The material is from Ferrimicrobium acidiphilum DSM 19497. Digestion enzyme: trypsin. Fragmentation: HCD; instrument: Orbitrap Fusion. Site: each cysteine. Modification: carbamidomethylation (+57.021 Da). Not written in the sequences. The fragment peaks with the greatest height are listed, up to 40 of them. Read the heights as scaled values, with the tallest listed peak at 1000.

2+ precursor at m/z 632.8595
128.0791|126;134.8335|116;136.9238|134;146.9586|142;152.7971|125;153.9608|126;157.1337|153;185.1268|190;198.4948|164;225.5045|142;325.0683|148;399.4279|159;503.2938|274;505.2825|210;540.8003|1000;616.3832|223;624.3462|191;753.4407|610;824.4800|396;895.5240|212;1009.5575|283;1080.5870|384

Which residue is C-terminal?
R (arginine).

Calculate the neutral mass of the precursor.
That works out to 1263.704 Da: (m/z − 1.00728) × 2.

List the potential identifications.
AIANAAHLVATGR
Posterior probability: 0.99
Not ruled out: -

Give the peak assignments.
157.1337	a2
185.1268	b2
503.2938	y5
505.2825	y10^2
540.8003	y11^2
616.3832	y6
624.3462	p-NH3^2
753.4407	y7
824.4800	y8
895.5240	y9
1009.5575	y10
1080.5870	y11

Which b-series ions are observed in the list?
b2.